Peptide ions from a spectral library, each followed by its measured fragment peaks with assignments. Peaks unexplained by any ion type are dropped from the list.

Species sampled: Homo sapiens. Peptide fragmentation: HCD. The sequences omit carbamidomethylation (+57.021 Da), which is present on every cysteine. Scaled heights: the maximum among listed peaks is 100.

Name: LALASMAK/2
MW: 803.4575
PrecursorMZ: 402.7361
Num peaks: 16
129.103 27 y1-H2O
130.087 8 y1-NH3
147.113 13 y1
157.133 100 a2
185.128 59 b2
218.150 32 y2
219.080 11 SM internal
254.151 12 LAS-H2O internal
272.160 7 LAS internal
290.118 11 ASM internal
349.193 10 y3
361.154 9 ASMA internal
436.223 36 y4
507.259 68 y5
620.343 99 y6
691.383 63 y7
Reliability: 0.99

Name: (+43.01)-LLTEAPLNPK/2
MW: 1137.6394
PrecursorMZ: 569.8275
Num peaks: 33
129.102 81 a1
147.113 13 y1
157.097 94 b1
169.097 5 AP internal
183.149 16 PL-CO internal
187.144 9 LT-CO internal
197.128 12 LT-H2O internal
203.103 7 TE-CO internal
211.144 29 PL internal
215.139 16 LT internal
226.155 20 y2-H2O
231.098 14 TE internal
242.187 7 a2
244.165 93 y2
270.181 43 b2
282.182 6 APL internal
302.134 13 TEA internal
325.187 100 PLN internal
340.200 5 y3-H2O
341.182 26 y3-NH3
353.218 37 b3-H2O
358.208 51 y3
371.230 10 b3
396.224 29 APLN internal
454.268 6 y4-NH3
471.294 5 y4
482.260 22 b4-H2O
551.319 18 y5-NH3
639.382 63 y6
750.421 6 y7-H2O
768.425 37 y7
869.472 58 y8
982.561 15 y9
Reliability: 0.99

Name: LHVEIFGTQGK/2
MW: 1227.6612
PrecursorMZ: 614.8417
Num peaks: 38
110.072 22 imm. H
120.081 4 imm. F
129.103 10 y1-H2O
130.087 4 y1-NH3
147.114 2 y1
186.125 2 y2-H2O
201.125 2 VE-CO internal
204.136 7 y2
209.142 7 HV-CO internal
212.104 2 TQ-H2O internal
223.157 14 a2
229.120 4 VE internal
230.114 2 TQ internal
237.136 9 HV internal
251.152 100 b2
269.127 2 GTQ-H2O internal
287.138 1 GTQ internal
314.184 6 y3-H2O
315.169 9 y3-NH3
332.194 8 y3
348.169 5 HVE-H2O internal
350.221 24 b3
366.179 2 HVE internal
433.245 5 y4
451.270 1 a4
461.257 1 b4-H2O
472.255 2 y5-H2O
479.266 9 b4
490.266 14 y5
558.297 2 y10++
592.354 4 b5
619.326 6 y6-H2O
637.335 18 y6
750.420 14 y7
861.455 5 y8-H2O
879.462 21 y8
960.521 6 y9-H2O
978.534 47 y9
Reliability: 0.99